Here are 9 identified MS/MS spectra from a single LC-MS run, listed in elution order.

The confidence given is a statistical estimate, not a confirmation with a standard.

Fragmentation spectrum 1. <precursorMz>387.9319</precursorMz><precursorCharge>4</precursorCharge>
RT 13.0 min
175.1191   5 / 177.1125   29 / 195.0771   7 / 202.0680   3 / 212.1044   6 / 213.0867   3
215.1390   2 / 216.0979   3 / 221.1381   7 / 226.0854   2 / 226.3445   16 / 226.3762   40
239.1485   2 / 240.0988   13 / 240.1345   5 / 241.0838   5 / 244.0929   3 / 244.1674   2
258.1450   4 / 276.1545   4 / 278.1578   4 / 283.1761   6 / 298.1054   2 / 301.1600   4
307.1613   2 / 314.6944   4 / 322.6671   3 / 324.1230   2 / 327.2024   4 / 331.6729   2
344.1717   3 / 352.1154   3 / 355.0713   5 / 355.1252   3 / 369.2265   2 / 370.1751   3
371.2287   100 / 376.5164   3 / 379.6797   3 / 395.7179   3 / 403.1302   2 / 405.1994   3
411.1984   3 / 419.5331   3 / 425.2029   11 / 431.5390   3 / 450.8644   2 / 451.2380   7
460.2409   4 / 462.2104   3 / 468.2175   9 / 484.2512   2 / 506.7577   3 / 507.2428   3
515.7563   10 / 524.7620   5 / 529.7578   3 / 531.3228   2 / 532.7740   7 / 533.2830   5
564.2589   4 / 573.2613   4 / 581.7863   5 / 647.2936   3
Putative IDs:
1) EQENEEKEKEEK (prob. 99%)
Precursor mass error: +2.2 ppm | Backbone bonds with an ion: 8 of 11 | Protein's organism: Homo sapiens
Fragment assignments:
| m/z | ion |
|---|---|
| 240.10 | b2-18 |
| 241.08 | b2-17 |
| 258.15 | y2-18 |
| 276.15 | y2 |
| 307.16 | y7^3 |
| 322.67 | y5-18^2 |
| 331.67 | y5^2 |
| 395.72 | y6^2 |
| 405.20 | y3 |
| 451.24 | y7-18^2 |
| 460.24 | y7^2 |
| 515.76 | y8-18^2 |
| 524.76 | y8^2 |
| 533.28 | y4 |
| 573.26 | y9-17^2 |
| 581.79 | y9^2 |

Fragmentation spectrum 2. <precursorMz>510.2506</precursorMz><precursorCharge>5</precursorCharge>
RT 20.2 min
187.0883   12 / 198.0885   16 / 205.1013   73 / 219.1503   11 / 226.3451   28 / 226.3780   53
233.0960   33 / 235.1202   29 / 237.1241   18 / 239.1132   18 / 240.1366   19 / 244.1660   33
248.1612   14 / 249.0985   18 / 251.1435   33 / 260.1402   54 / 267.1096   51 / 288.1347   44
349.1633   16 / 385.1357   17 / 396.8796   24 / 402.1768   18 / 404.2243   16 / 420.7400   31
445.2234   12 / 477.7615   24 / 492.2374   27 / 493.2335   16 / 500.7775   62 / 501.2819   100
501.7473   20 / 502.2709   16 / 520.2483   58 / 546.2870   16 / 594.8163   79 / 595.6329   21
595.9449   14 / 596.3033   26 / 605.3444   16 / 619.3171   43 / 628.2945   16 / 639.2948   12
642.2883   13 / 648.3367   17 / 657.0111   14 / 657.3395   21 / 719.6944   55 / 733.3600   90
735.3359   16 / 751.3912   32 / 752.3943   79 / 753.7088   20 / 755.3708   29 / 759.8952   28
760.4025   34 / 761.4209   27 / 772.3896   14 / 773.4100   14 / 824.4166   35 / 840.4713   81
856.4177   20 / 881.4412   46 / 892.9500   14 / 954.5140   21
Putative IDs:
1) MTGTGMLAHEGSSVPHNPNKPSAAR (prob. 99%)
Precursor mass error: +1.9 ppm | Backbone bonds with an ion: 13 of 24 | Protein's organism: Homo sapiens
Fragment assignments:
| m/z | ion |
|---|---|
| 205.10 | a2 |
| 233.10 | b2 |
| 251.14 | y5^2 |
| 349.16 | int. PHN |
| 396.88 | y11^3 |
| 404.22 | y4 |
| 420.74 | y8^2 |
| 477.76 | y9^2 |
| 501.28 | y5 |
| 546.29 | y10^2 |
| 594.82 | y11^2 |
| 595.63 | y17^3 |
| 619.32 | y18^3 |
| 657.01 | y19^3 |
| 657.34 | y19^3 isotope |
| 719.69 | y21^3 |
| 759.90 | y15^2 |
| 760.40 | y15^2 isotope |
| 772.39 | y23^3 |
| 824.42 | y16^2 |
| 840.47 | y8 |
| 892.95 | y17^2 |
| 954.51 | y9 |

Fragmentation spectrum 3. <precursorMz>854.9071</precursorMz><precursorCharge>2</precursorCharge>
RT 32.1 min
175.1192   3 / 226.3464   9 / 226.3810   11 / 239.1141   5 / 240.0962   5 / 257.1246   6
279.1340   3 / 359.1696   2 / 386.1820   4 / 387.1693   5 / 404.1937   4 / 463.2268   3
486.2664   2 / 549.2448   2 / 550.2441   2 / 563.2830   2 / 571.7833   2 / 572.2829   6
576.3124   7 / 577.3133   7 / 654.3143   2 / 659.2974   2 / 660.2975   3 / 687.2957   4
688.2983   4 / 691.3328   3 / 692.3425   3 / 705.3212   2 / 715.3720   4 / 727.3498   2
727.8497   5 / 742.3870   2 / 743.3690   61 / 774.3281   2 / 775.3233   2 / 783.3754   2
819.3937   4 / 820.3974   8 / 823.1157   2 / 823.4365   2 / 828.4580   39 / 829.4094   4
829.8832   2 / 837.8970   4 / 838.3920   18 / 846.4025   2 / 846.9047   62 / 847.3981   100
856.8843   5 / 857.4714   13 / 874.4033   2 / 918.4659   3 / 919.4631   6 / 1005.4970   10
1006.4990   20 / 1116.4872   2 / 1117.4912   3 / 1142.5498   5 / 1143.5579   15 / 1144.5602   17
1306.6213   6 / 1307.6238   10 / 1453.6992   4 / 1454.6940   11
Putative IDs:
1) QQFYHSVQDLSGGSR (prob. 90%)
Precursor mass error: +1.8 ppm | Backbone bonds with an ion: 10 of 14 | Protein's organism: Homo sapiens
Fragment assignments:
| m/z | ion |
|---|---|
| 175.12 | y1 |
| 239.11 | b2-18 |
| 240.10 | b2-17 |
| 257.12 | b2 |
| 359.17 | y4-17 |
| 386.18 | b3-18 |
| 387.17 | b3-17 |
| 404.19 | b3 |
| 463.23 | y5 |
| 549.24 | b4-18 |
| 571.78 | y11^2 |
| 576.31 | y6 |
| 687.30 | b5-17 |
| 691.33 | y7 |
| 774.33 | b6-17 |
| 819.39 | y8 |
| 918.47 | y9 |
| 1005.50 | y10 |
| 1142.55 | y11 |

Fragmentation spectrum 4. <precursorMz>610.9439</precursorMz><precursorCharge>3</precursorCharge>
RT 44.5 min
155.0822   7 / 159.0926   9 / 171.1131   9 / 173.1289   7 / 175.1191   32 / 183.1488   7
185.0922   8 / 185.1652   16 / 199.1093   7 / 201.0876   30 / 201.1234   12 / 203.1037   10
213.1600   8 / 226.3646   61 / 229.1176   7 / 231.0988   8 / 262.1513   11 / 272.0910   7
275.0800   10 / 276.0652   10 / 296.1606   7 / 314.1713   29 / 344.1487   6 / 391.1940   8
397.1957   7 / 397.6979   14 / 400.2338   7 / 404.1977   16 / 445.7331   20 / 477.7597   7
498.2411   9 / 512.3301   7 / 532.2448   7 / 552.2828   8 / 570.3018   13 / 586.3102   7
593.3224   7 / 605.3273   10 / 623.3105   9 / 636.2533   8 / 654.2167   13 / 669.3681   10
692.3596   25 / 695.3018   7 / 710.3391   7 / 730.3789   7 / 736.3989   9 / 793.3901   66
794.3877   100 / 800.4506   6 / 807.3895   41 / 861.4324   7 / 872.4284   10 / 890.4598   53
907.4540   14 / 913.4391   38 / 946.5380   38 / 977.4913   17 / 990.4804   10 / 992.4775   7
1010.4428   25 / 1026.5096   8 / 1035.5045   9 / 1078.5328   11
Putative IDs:
1) DC[Carbamidomethyl]SYGAVTSPTSTLESR (prob. 99%)
Precursor mass error: -0.2 ppm | Backbone bonds with an ion: 10 of 16 | Protein's organism: Homo sapiens
Fragment assignments:
| m/z | ion |
|---|---|
| 175.12 | y1 |
| 262.15 | y2 |
| 276.07 | b2 |
| 391.19 | y3 |
| 445.73 | y8^2 |
| 605.33 | y5 |
| 654.22 | b6 |
| 692.36 | y6 |
| 890.46 | y8 |
| 977.49 | y9 |
| 1078.53 | y10 |
Apparently also in the isolation window: SRGPATVEDLPSAFEEK, charge 3, m/z 611.64; its peaks: b6 570.30, b7 669.37, y6 710.34, y7 807.39, b9 913.44, y9 1035.50

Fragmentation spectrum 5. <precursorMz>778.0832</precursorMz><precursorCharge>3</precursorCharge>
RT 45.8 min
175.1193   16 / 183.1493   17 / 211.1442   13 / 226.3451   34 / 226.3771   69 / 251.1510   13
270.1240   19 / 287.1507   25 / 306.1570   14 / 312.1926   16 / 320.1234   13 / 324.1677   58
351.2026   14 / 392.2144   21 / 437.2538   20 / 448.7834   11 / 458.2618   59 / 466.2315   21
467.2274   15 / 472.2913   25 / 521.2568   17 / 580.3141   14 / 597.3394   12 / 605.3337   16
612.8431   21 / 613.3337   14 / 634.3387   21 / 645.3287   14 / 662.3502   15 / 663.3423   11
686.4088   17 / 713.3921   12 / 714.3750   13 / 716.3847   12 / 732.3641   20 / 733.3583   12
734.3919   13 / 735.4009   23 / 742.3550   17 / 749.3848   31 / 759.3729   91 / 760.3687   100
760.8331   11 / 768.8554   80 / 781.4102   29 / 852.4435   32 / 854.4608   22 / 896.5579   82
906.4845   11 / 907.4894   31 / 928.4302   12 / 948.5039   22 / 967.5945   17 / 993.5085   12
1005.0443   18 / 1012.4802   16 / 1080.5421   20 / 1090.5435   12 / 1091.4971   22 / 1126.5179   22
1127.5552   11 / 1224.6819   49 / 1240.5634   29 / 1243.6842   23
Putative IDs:
1) SVHISTPEKEPC[Carbamidomethyl]APLTIPSIR (prob. 90%)
Precursor mass error: +0.9 ppm | Backbone bonds with an ion: 8 of 20 | Protein's organism: Homo sapiens
Fragment assignments:
| m/z | ion |
|---|---|
| 175.12 | y1 |
| 306.16 | b3-18 |
| 312.19 | int. PLT |
| 324.17 | b3 |
| 437.25 | b4 |
| 448.78 | y8^2 |
| 472.29 | y4 |
| 612.84 | y11^2 |
| 854.46 | y15^2 |
| 896.56 | y8 |
| 948.50 | y17^2 |
| 967.59 | y9 |
| 1005.04 | y18^2 |
| 1224.68 | y11 |

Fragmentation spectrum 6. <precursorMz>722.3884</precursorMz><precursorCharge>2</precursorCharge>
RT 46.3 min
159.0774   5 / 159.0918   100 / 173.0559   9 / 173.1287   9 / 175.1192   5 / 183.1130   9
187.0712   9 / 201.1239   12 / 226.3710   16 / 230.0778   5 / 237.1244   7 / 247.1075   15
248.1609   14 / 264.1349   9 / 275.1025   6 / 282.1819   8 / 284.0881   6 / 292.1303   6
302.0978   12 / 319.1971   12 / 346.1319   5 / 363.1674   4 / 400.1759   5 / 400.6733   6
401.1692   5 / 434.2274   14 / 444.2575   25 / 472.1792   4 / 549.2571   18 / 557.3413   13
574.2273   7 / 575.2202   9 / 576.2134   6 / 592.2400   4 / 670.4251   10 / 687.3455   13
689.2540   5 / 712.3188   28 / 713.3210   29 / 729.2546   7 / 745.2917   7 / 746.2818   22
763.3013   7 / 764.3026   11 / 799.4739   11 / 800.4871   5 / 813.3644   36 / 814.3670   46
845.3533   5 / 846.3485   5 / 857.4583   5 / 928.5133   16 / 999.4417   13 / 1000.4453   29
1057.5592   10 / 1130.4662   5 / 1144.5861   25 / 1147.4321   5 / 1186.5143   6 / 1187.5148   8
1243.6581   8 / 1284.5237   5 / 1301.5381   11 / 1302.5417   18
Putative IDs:
1) VTVSEEEILPATR (prob. 99%)
Precursor mass error: +0.4 ppm | Backbone bonds with an ion: 9 of 12 | Protein's organism: Homo sapiens
Fragment assignments:
| m/z | ion |
|---|---|
| 173.13 | a2 |
| 175.12 | y1 |
| 183.11 | b2-18 |
| 201.12 | b2 |
| 282.18 | b3-18 |
| 444.26 | y4 |
| 557.34 | y5 |
| 670.43 | y6 |
| 799.47 | y7 |
| 928.51 | y8 |
| 1057.56 | y9 |
| 1144.59 | y10 |
| 1243.66 | y11 |
Apparently also in the isolation window: QYANDNGVDGEWTYDDATK, charge 3, m/z 721.30; its peaks: y2 248.16, b2 292.13, y3 319.20, b3 363.17, y4 434.23, y5 549.26, b5 592.24, y6 712.32, b7 763.30, y7 813.36, y8 999.44

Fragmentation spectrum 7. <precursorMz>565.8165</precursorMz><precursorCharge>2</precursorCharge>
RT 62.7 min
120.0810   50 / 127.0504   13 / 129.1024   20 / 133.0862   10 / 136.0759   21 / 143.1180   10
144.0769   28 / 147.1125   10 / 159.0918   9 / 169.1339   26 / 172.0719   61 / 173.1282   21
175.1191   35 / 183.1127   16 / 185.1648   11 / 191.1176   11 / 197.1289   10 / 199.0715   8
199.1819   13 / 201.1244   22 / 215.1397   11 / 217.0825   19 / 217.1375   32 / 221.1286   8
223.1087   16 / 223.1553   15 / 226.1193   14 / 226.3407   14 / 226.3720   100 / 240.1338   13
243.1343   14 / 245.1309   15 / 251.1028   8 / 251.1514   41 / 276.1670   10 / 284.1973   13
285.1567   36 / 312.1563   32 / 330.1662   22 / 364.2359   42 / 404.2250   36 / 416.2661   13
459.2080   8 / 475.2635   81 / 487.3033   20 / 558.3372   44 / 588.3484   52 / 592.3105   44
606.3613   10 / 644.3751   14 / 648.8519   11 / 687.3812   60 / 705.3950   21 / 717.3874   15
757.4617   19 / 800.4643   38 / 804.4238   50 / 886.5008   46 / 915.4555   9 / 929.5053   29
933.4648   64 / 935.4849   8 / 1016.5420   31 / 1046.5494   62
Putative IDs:
1) LSELEAALQR as its M+1 isotope (prob. 90%)
Backbone bonds with an ion: 8 of 9
Fragment assignments:
| m/z | ion |
|---|---|
| 173.13 | a2 |
| 175.12 | y1 |
| 183.11 | b2-18 |
| 201.12 | b2 |
| 312.16 | b3-18 |
| 330.17 | b3 |
| 416.27 | y3 |
| 459.21 | int. SELE |
| 487.30 | y4 |
| 558.34 | y5 |
| 687.38 | y6 |
| 800.46 | y7 |
| 929.51 | y8 |
| 1016.54 | y9 |

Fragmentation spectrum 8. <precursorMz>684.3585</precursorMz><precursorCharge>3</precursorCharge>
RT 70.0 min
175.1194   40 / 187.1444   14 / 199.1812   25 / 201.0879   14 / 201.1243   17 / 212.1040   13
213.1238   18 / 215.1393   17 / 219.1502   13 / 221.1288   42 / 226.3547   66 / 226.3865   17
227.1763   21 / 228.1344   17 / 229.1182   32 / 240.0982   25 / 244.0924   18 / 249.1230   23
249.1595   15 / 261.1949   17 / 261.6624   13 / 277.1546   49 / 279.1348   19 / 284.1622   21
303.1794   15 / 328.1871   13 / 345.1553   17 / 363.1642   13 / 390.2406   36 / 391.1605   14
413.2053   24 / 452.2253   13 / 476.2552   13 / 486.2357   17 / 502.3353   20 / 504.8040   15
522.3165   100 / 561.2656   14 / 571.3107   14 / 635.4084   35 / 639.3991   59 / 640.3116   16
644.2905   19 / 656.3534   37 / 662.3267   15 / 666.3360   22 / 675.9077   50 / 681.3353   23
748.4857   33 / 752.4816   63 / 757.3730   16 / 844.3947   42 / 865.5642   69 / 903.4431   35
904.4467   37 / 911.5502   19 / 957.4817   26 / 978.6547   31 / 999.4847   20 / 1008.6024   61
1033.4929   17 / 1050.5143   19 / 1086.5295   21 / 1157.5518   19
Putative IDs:
1) IDVQQLAC[Carbamidomethyl]DPYLLPHIR (prob. 90%)
Precursor mass error: -6.5 ppm | Backbone bonds with an ion: 7 of 16 | Protein's organism: Homo sapiens
Fragment assignments:
| m/z | ion |
|---|---|
| 175.12 | y1 |
| 201.12 | a2 |
| 229.12 | b2 |
| 261.66 | y4^2 |
| 328.19 | b3 |
| 390.24 | int. YLL |
| 504.80 | y8^2 |
| 522.32 | y4 |
| 748.49 | y6 |
| 911.55 | y7 |
| 1008.60 | y8 |
Apparently also in the isolation window: EGGFLLLHTLLR, charge 2, m/z 684.90; its peaks: b3 244.09, b4 391.16, y4 502.34, y5 639.40, y6 752.48, y7 865.56, y8 978.65

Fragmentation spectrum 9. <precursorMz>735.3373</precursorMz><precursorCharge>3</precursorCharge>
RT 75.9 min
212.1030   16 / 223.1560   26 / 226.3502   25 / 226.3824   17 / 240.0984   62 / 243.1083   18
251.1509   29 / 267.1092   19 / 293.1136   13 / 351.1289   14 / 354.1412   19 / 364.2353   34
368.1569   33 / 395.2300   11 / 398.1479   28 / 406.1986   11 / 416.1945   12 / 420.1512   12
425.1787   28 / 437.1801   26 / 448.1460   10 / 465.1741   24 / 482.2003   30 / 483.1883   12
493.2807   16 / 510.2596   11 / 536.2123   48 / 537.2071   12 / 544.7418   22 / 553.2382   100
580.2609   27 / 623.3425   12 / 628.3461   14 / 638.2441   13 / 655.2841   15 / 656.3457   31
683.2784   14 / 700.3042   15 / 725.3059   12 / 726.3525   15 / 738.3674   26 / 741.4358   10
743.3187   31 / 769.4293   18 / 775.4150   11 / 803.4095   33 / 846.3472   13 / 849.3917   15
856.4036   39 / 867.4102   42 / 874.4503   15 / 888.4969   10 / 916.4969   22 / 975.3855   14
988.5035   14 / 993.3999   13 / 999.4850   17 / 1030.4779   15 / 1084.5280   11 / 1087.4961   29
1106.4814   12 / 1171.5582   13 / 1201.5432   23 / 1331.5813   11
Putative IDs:
1) EHMPTFLFNGYEDLDTFK (prob. 99%)
Precursor mass error: -1.4 ppm | Backbone bonds with an ion: 12 of 17 | Protein's organism: Homo sapiens
Fragment assignments:
| m/z | ion |
|---|---|
| 267.11 | b2 |
| 395.23 | y3 |
| 398.15 | b3 |
| 510.26 | y4 |
| 623.34 | y5 |
| 725.31 | b6-18 |
| 738.37 | y6 |
| 743.32 | b6 |
| 856.40 | b7 |
| 867.41 | y7 |
| 1030.48 | y8 |
| 1087.50 | y9 |
| 1201.54 | y10 |
| 1331.58 | y11-17 |

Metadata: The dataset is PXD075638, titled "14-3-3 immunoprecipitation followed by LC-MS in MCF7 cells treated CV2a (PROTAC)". The origin of the sample is Homo sapiens. Pan-14-3-3 antibody immunoprecipitation from 1 mg lysate on protein A/G magnetic beads, on-bead trypsin digestion, C18 desalting; nanoLC C18 50 cm, 68 min gradient, Orbitrap Exploris 480, DDA HCD positive mode. The protease used was trypsin. Acquisition: HCD on Orbitrap Exploris 480.